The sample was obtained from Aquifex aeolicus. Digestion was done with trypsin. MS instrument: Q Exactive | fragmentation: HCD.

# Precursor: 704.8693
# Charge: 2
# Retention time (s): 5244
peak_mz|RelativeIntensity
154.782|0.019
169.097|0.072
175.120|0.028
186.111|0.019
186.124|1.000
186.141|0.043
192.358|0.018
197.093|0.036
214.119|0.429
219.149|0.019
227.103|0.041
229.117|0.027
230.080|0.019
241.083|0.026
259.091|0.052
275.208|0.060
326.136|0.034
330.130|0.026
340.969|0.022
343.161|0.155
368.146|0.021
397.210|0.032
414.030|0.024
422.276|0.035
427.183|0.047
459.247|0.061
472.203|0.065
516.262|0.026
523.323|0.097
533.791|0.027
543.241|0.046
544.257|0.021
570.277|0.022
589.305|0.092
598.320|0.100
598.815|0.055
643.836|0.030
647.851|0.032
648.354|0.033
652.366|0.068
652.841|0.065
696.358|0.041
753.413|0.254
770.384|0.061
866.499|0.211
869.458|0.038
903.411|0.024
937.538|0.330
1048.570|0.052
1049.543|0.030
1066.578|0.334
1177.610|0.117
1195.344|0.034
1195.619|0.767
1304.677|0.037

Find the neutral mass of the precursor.
It is 1407.724 Da, since (m/z − 1.00728) × 2 gives that value.

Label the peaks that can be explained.
275.21 y2 +KK, 422.28 y3 +F, 523.32 y4 +T, 652.37 y5 +E, 753.41 y6 +T, 866.50 y7 +L, 937.54 y8 +A, 1066.58 y9 +E, 533.79 y9^2, 1195.62 y10 +E, 598.32 y10^2, 647.85 y11^2 +V, 214.12 b2 +NV, 343.16 b3 +E, 472.20 b4 +E, 543.24 b5 +A, 1048.57 y9-18, 1049.54 y9-17, 1177.61 y10-18, 589.31 y10-18^2, 197.09 b2-17, 326.14 b3-17, 186.12 a2, 696.36 precursor-17^2, 229.12 internal VE, 241.08 internal EE-18, 259.09 internal EE, 330.13 internal EEA, 648.35 y11^2 13C

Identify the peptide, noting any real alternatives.
NVEEALTETFKK
Confidence: very strong

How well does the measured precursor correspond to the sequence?
With a calculated m/z of 704.8696, the error comes to -0.4 ppm.

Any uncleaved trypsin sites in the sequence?
1, namely after K11.

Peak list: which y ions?
y2, y3, y4, y5, y6, y7, y8, y9, y10 and y11.

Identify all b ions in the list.
b2, b3, b4 and b5.